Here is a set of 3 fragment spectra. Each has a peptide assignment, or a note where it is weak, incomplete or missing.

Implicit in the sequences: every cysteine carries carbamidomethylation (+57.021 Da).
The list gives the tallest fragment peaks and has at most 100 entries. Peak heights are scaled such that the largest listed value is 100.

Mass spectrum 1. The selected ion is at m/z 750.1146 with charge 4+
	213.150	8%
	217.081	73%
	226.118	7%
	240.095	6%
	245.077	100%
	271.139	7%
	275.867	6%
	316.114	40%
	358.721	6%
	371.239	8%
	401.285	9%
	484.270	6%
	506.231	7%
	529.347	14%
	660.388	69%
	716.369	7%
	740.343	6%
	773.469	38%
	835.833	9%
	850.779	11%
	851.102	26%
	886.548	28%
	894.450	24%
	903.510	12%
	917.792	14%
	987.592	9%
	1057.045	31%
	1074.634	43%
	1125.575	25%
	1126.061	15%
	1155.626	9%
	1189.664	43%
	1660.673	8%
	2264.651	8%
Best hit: DEAIAELDTLN[Deamidated]EDSYKDSTLIMQLLR (75%); alternatively DEAIAELDTLNEDSYKDSTLIMQLLR isolated at M+1 (15%)
Observed mass: 2996.429 Da
Peak identities for the first candidate: y3 at 401.29 | y4 at 529.35 | y5 at 660.39 | y6 at 773.47 | y7 at 886.55 | y8 at 987.59 | y9 at 1074.63 | y10 at 1189.66 | b2 at 245.08 | b3 at 316.11 | a2 at 217.08

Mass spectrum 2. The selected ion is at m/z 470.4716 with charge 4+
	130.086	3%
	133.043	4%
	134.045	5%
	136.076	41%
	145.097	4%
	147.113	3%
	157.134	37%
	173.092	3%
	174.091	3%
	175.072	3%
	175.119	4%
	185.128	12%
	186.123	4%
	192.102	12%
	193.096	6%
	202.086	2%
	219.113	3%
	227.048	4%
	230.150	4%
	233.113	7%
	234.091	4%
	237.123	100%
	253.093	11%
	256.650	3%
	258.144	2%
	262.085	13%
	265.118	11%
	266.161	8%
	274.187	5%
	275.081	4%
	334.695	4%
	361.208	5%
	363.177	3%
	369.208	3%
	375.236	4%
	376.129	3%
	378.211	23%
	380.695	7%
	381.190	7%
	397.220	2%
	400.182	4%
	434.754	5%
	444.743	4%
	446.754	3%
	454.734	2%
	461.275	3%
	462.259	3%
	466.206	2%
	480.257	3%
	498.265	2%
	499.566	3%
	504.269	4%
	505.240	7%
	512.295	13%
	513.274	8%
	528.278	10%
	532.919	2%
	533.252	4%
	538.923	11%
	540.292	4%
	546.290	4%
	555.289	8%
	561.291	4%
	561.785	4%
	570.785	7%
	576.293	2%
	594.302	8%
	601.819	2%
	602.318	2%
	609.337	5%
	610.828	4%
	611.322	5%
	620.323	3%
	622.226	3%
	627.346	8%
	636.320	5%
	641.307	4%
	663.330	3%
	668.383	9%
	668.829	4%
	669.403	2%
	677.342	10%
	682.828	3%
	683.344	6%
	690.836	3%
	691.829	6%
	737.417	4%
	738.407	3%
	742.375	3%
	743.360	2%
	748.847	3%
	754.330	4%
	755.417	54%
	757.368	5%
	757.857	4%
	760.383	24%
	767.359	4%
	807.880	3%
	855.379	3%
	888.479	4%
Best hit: TYTCNVDHKPSNTKVD (99%)
Modifications: only the fixed ones
Elemental formula: C78H123N23O29S
Observed mass: 1877.857 Da
Peak identities: y1 at 134.05 | y2 at 233.11 | y3 at 361.21 | y4 at 462.26 | y5 at 576.29 | y6 at 663.33 | y7 at 760.38 | y7²⁺ at 380.70 | y8 at 888.48 | y8²⁺ at 444.74 | y9²⁺ at 513.27 | y10²⁺ at 570.79 | y11²⁺ at 620.32 | y12²⁺ at 677.34 | y13³⁺ at 505.24 | y14²⁺ at 807.88 | y14³⁺ at 538.92 | b2 at 265.12 | y7-H2O at 742.38 | y7-NH3 at 743.36 | y9-H2O²⁺ at 504.27 | y10-H2O²⁺ at 561.79 | y12-NH3²⁺ at 668.83 | y13-NH3²⁺ at 748.85 | b5-H2O at 622.23 | a2 at 237.12 | int. TK at 230.15 | int. TC-CO at 234.09 | int. DH at 253.09 | int. TC at 262.09 | int. HK at 266.16 | int. CN at 275.08 | int. TCN at 376.13 | int. DHK at 381.19 | int. PSNT at 400.18 | int. NVDH at 466.21 | int. VDHK at 480.26 | int. PSNTK at 528.28 | int. PSNTKV at 627.35 | imm. C(cam) at 133.04 | imm. Y at 136.08

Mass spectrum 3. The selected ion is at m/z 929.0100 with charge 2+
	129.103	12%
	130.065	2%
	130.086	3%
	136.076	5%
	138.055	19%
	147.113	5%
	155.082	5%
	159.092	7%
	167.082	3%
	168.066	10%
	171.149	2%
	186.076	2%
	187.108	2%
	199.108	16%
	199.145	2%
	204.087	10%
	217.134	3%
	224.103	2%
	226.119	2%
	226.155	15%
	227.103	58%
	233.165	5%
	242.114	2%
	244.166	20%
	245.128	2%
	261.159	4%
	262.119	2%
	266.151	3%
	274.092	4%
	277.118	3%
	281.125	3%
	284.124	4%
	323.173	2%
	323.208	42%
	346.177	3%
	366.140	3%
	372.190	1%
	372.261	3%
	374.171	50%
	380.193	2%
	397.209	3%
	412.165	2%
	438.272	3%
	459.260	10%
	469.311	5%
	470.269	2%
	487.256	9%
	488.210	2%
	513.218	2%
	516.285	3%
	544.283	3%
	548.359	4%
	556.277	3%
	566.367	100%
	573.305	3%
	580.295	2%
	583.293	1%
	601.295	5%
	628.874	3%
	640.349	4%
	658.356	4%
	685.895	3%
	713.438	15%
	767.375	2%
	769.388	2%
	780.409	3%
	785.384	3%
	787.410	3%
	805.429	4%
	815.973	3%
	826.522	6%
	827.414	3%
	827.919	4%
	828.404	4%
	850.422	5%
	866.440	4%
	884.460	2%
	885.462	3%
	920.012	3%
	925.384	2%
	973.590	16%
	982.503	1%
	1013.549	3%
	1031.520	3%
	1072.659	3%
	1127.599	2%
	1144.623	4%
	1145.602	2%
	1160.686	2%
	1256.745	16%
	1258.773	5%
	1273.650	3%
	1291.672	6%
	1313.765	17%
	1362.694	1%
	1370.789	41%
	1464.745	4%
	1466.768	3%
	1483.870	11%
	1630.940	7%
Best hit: PEFLGGPSVFLFPPKPK (90%)
Modifications: none
Elemental formula: C93H137N19O21
Observed mass: 1856.005 Da
Peak identities: y1 at 147.11 | y2 at 244.17 | y3 at 372.26 | y4 at 469.31 | y5 at 566.37 | y6 at 713.44 | y7 at 826.52 | y8 at 973.59 | y9 at 1072.66 | y11 at 1256.75 | y11²⁺ at 628.87 | y12 at 1313.77 | y13 at 1370.79 | y13²⁺ at 685.90 | y14 at 1483.87 | y15 at 1630.94 | y15²⁺ at 815.97 | b2 at 227.10 | b3 at 374.17 | b4 at 487.26 | b5 at 544.28 | b6 at 601.30 | b8 at 785.38 | b9 at 884.46 | b10 at 1031.52 | b12 at 1291.67 | y1-H2O at 129.10 | y1-NH3 at 130.09 | y2-H2O at 226.16 | b6-H2O at 583.29 | b8-H2O at 767.38 | b9-H2O at 866.44 | b12-H2O at 1273.65 | a2 at 199.11 | a3 at 346.18 | a4 at 459.26 | a5 at 516.29 | a6 at 573.31 | parent-H2O²⁺ at 920.01 | int. GP at 155.08 | int. SV at 187.11 | int. FP-CO at 217.13 | int. GPS-H2O at 224.10 | int. FL-CO at 233.17 | int. GPS at 242.11 | int. FP at 245.13 | int. FL at 261.16 | int. EF at 277.12 | int. PPK at 323.21 | b9 isotope at 885.46

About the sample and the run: Sample origin: Homo sapiens. Fragmentation | HCD.